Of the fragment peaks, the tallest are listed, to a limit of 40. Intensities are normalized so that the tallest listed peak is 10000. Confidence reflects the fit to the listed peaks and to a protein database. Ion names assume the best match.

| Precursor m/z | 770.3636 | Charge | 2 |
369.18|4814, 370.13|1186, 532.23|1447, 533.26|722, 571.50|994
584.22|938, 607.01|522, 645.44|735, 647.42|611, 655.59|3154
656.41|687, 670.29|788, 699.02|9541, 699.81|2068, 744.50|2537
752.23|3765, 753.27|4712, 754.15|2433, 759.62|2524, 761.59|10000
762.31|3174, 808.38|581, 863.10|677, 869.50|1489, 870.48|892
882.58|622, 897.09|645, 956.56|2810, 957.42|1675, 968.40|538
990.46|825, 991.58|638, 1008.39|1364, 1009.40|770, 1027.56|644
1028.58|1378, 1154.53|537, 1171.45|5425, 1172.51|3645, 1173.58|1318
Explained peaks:
y3 369.18
y3 13C 370.13
y4 532.23
y10 2+ 571.50
b6 584.22
y11 2+ 607.01
y5 645.44
y12 2+ 655.59
y13 2+ 699.02
precursor-H2O 2+ 761.59
precursor-NH3 2+ 762.31
b8 808.38
y7 869.50
y7 13C 870.48
y8 956.56
y8 13C 957.42
b10-H2O 990.46
b10-H2O 13C 991.58
b10 1008.39
y9 1027.56
b11-NH3 1154.53
b11 1171.45
b11 13C 1172.51
Suggested sequence: [Formyl]-DSPANASHSLYPPR
Estimated probability: 80%
Could also be: DS[Formyl]PANASHSLYPPR (5%)
Observed mass: 1538.713 Da

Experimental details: The sample derives from Arabidopsis thaliana. Enzyme used for proteolysis: trypsin. Instrument of acquisition: LTQ Orbitrap Velos. Fragment tolerance: 0.5 m/z.